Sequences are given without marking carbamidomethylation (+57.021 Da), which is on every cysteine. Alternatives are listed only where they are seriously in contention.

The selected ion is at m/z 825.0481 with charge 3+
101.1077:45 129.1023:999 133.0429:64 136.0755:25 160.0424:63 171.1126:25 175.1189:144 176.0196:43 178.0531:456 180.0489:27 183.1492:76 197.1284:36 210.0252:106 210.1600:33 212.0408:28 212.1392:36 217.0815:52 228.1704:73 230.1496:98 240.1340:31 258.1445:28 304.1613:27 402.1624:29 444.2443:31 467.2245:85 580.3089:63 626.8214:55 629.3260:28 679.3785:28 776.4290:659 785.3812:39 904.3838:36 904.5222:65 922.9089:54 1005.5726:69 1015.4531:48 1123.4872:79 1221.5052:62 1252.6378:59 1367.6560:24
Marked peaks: y1+ +R 175.1189 | y2+ +E 304.1613 | y3+ +Y 467.2245 | y4+ +I 580.3089 | y5+ +V 679.3785 | y6+ +P 776.4290 | y7+ +K 904.5222 | y8+ +T 1005.5726 | y10+ +SC 1252.6378 | y10++ 626.8214 | y11+ +D 1367.6560 | y13++ +TT 785.3812 | y15++ +CD 922.9089 | y17++ +GQ 1015.4531 | y19++ +SE 1123.4872 | b2+ +KV 228.1704 | b4+ +SE 444.2443 | b6+ +GQ 629.3260 | b8+ +CD 904.3838 | b11+ +TTD 1221.5052 | b2-H2O+ 210.1600 | a1+ 101.1077 | int PV 197.1284 | int TK-H2O 212.1392 | int SE 217.0815 | int TK 230.1496 | int SEGQ 402.1624 | imm C(cam) 133.0429 | imm Y 136.0755
Possible identities:
1. KVSEGQCDTTDSCTKPVIYER (near certain)
Modifications: only the fixed ones | Elemental formula: C101H165N29O39S2 | Mass error: -1.5 ppm | Intensity explained: 53% | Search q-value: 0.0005 | From protein: GON domain-containing protein (A0A1I8G1P9) | Residues: 2324-2344 | Taxon: Macrostomum lignano

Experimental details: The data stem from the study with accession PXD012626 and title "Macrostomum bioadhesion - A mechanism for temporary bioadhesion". Taxon: Macrostomum lignano. Experimental condition: strain: DV1; material: adhesive footprints. The sample was digested using trypsin. Fragment spectra were generated by HCD and measured on Q Exactive.